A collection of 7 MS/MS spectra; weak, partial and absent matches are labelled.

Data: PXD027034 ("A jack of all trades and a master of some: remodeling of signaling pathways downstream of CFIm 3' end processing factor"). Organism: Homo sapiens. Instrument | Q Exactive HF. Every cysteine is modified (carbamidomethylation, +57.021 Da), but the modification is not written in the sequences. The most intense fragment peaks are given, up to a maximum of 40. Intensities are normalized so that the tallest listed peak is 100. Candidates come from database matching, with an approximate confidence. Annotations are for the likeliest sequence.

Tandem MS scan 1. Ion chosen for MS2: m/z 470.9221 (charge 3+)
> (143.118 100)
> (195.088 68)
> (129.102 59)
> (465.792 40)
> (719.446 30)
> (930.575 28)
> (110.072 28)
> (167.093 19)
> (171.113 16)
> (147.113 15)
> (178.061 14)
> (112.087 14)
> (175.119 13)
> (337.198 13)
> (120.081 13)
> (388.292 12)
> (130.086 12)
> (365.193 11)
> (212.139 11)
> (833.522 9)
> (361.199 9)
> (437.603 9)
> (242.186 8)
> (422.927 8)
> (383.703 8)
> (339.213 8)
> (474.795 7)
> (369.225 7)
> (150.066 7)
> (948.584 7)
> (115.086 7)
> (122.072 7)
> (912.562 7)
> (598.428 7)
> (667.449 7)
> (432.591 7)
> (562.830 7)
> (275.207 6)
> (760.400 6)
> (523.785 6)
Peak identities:
- y1 +K, 147.113
- y2 +K, 275.207
- y3 +L, 388.292
- y5 +PL, 598.428
- y9^2+, 523.785
- b2 +GL, 171.113
- b4 +GH, 365.193
- y1-H2O, 129.102
- y1-NH3, 130.086
- y6-H3PO4, 667.449
- y9-H3PO4, 948.584
- y9-H3PO4^2+, 474.795
- a2, 143.118
- a4, 337.198
- imm H, 110.072
Best match: GLGHPPSS[Phospho]PLLKK
Match probability: 0.90
Other possibilities: GLGHPPS[Phospho]SPLLKK (0.10)
Positional isomers that this scan does not fully resolve.
Modifications: phosphorylation on S8 | Explained intensity: 46% | Observed mass: 1409.744 Da

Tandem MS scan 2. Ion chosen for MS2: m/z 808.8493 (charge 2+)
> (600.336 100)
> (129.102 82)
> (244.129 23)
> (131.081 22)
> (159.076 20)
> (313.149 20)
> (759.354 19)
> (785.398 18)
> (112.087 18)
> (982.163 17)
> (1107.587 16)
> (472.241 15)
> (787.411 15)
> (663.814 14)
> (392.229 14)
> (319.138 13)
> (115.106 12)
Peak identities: none made
Best match: none found
Observed mass: 1615.684 Da

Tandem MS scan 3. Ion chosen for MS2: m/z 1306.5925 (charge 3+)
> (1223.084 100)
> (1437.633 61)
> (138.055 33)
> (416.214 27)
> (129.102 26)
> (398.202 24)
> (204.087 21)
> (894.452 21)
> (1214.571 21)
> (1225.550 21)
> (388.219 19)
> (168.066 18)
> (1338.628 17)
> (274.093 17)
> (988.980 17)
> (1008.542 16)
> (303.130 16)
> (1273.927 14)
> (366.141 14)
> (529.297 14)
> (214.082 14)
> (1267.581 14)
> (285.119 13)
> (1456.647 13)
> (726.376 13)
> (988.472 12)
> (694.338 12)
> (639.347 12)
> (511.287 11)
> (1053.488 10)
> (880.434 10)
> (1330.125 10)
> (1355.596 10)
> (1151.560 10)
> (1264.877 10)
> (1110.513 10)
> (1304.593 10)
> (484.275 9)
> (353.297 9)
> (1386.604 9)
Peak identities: none made
Best match: unidentified
Observed mass: 3916.756 Da

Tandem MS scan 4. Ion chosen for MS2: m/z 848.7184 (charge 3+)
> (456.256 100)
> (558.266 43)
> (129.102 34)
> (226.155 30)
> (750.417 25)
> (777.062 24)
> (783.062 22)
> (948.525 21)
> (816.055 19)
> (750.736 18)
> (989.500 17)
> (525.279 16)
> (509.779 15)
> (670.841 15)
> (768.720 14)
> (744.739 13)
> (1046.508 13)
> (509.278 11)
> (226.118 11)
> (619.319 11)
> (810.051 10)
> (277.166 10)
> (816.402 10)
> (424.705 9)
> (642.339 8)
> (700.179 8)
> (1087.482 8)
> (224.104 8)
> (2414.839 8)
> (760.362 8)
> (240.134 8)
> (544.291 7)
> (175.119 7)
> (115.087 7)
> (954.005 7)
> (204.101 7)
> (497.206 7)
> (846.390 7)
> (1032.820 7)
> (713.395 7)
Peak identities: none made
Best match: no confident match
Observed mass: 2543.133 Da

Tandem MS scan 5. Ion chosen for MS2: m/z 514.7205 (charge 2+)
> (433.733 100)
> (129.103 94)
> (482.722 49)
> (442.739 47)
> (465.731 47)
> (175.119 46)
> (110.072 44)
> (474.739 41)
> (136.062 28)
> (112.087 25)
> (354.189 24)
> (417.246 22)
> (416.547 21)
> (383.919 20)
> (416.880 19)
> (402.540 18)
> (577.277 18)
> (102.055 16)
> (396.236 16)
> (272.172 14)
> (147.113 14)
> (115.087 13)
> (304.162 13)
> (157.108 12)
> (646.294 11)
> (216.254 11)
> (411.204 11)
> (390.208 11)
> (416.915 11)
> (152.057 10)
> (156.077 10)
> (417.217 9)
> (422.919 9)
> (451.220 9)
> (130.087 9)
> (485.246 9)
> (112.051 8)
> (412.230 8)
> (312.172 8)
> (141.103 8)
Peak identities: none made
Best match: no reliable match
Observed mass: 1027.426 Da

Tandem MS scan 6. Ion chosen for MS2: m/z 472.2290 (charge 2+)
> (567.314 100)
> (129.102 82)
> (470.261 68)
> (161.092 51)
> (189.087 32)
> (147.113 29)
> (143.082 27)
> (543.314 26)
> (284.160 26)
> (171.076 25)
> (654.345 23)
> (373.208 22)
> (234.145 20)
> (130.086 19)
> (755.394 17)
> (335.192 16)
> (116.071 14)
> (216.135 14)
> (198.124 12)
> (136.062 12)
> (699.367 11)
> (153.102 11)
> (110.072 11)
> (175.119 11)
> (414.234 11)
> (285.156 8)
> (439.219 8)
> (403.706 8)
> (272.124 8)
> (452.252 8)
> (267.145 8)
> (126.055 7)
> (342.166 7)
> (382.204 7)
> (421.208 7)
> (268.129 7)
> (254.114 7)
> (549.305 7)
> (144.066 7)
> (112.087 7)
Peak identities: none made
Best match: none found
Observed mass: 942.443 Da

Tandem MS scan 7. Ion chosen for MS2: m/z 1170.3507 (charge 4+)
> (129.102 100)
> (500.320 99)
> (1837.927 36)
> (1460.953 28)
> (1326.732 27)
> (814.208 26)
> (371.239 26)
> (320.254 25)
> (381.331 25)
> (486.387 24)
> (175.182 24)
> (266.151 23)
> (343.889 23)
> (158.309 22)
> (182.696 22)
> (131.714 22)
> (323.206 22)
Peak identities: none made
Best match: no peptide assigned
Observed mass: 4677.374 Da